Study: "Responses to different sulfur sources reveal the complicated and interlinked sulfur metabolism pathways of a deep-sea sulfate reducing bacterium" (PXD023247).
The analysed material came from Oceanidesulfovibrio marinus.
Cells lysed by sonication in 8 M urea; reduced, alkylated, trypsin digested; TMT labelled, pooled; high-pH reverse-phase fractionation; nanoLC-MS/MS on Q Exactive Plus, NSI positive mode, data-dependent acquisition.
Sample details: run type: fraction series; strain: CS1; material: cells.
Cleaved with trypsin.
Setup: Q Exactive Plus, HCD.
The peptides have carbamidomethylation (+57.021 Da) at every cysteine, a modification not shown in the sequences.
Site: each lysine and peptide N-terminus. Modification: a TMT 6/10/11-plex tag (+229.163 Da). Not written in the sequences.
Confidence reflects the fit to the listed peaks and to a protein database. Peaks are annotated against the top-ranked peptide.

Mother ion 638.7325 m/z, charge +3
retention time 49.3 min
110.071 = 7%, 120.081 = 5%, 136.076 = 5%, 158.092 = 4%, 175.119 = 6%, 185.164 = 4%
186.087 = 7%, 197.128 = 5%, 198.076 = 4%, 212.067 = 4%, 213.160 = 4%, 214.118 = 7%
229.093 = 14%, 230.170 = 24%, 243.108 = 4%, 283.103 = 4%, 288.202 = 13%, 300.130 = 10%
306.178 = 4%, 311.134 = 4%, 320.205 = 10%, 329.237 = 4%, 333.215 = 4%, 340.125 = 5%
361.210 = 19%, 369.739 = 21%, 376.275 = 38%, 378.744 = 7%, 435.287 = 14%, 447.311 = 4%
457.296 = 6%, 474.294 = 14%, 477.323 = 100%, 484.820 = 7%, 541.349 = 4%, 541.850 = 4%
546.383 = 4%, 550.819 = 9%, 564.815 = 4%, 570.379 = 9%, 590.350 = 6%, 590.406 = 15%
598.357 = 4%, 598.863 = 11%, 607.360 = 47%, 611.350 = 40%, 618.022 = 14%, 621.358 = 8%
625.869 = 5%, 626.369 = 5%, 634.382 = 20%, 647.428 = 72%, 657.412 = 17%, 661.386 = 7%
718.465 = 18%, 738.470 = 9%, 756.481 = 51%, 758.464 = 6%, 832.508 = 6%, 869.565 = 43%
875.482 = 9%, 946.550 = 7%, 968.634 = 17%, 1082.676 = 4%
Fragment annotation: y1 = 376.275, y2 = 477.323, y3 = 590.406, y4 = 647.428, y5 = 718.465, y6 = 832.508, y7 = 946.550, b1 = 329.237, b2 = 457.296, b3 = 570.379, b4 = 657.412, b5 = 756.481, b6 = 869.565, b7 = 968.634, b8 = 1082.676, b5-H2O = 738.470, internal NA-CO = 158.092, internal VL-CO = 185.164, internal NA = 186.087, internal VL = 213.160, internal VN = 214.118, internal NN = 229.093, internal NAG = 243.108, internal NNA = 300.130, tag ion = 230.170
Likeliest peptide: VQLSVLVNNAGITK 99%
Modifications: only the fixed ones | Monoisotopic mass: 1913.1715 Da | Error: +2.2 ppm | Bonds covered: 13 of 13 | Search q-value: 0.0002 | Precursor neutral mass: 1913.176 Da | Order not fixed by the main ion series: none